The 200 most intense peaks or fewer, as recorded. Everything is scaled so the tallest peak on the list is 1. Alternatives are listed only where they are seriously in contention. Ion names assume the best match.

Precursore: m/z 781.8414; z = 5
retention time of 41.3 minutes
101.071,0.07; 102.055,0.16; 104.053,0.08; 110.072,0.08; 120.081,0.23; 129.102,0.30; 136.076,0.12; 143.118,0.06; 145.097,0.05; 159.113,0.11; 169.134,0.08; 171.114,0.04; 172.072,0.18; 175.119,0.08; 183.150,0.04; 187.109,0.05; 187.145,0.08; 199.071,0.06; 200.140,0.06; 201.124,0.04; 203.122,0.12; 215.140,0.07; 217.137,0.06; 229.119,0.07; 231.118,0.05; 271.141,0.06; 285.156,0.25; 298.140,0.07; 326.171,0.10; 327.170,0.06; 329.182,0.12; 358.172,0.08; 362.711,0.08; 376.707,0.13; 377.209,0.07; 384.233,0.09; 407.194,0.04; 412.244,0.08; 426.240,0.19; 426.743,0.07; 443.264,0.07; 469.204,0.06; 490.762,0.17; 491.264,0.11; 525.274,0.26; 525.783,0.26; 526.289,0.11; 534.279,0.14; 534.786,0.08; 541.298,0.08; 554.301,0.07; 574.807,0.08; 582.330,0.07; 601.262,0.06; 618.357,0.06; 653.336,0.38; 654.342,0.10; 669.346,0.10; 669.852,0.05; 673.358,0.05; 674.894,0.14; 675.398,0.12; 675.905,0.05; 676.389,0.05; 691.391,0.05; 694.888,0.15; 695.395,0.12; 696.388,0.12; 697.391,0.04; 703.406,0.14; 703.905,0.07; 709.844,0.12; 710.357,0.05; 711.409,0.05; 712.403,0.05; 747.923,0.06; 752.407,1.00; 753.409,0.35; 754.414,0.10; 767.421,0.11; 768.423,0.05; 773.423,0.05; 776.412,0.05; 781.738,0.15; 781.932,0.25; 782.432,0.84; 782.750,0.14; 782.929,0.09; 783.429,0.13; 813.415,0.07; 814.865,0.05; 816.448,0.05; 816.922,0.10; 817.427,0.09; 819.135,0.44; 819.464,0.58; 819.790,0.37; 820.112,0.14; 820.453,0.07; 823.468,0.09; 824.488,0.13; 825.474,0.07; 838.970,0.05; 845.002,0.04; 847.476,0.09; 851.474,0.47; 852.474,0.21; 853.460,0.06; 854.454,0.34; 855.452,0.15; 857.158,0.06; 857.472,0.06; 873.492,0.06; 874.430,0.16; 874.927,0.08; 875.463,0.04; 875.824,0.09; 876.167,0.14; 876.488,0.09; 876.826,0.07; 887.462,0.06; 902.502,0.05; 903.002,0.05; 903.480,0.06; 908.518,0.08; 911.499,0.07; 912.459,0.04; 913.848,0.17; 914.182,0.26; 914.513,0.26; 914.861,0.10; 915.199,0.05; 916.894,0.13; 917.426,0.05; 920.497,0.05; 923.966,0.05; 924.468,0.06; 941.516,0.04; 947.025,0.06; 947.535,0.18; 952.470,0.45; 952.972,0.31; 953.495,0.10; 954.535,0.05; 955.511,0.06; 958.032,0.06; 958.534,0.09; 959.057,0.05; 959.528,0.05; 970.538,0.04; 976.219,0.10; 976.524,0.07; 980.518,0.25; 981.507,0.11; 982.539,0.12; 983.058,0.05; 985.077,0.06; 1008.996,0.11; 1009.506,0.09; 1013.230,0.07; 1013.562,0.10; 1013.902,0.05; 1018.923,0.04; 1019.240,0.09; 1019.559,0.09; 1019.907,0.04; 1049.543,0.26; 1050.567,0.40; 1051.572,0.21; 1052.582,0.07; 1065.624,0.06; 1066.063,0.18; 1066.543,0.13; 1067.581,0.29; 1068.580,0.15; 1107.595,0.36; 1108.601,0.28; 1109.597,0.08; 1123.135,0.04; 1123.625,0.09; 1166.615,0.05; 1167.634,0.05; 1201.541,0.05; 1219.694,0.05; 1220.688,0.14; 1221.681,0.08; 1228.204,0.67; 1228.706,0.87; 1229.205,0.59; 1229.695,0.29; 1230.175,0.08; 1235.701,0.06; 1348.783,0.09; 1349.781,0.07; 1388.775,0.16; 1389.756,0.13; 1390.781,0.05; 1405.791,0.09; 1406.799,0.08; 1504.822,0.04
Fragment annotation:
ion	m/z
y1	175.119
y5	696.388
y6	767.421
y7	854.454
y9	1050.567
y10	1107.595
y10++	554.301
y11	1220.688
y13	1388.775
y13++	694.888
y15++	816.448
y18++	958.032
y20++	1065.624
y21++	1123.135
y23++	1228.204
y23+++	819.135
y25+++	875.824
y26+++	913.848
b4	384.233
b7	653.336
b7++	327.170
b8	752.407
b8++	376.707
b9	851.474
b9++	426.240
b10	980.518
b10++	490.762
b11++	534.279
b12	1166.615
b14++	669.346
y23-NH3++	1219.694
b11-H2O	1049.543
b11-H2O++	525.274
b12-H2O++	574.807
b28-H2O++	1390.781
a2	101.071
a3	200.140
int(GI-CO)	143.118
int(SV-CO)	159.113
int(GI)	171.114
int(NG)	172.072
int(SV)	187.109
int(VE-CO)	201.124
int(VE)	229.119
int(VNG)	271.141
int(NGI)	285.156
int(PLD)	326.171
int(SVNG)	358.172
int(PLDSK)	541.298
immonium E	102.055
immonium F	120.081
b8++ 13C	377.209
b9++ 13C	426.743
b10++ 13C	491.264
b11++ 13C	534.786
b7 13C	654.342
b14++ 13C	669.852
y13++ 13C	695.395
y5 13C	697.391
b8 13C	753.409
b8 13C2	754.414
y6 13C	768.423
y23+++ 13C	819.464
b9 13C	852.474
y7 13C	855.452
y25+++ 13C	876.167
y26+++ 13C	914.182
y26+++ 13C2	914.513
y18++ 13C	958.534
y9 13C	1051.572
y9 13C2	1052.582
y10 13C	1108.601
y10 13C2	1109.597
y23++ 13C	1228.706
y23++ 13C2	1229.205
Peptide matches: {"AGVRPGDVVESVNGIPLDSKGLIKDPALGPVSANFLFR": "90%"}
Formula: C176H286N48O52 | Mass error: +12.7 ppm | Intensity explained: 53% | Bonds covered: 22 of 37 | Protein: Trypsin-like protein serine protease typically periplasmic contain C-terminal PDZ domain-like protein (Amuc_0670, B2UPX2) | Residues: 302-339 | Protein's organism: Akkermansia muciniphila | Precursor neutral mass: 3904.171 Da

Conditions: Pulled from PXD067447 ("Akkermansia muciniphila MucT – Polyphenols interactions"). Organism: Akkermansia muciniphila ATCC BAA-835. The sample: strain: MucT (ATCC BAA-835); material: cells; medium: basal medium; treatment: vehicle control; time: 12 h. Digest: trypsin. The measurements used Orbitrap Exploris 480 as the mass spectrometer and HCD for fragmentation.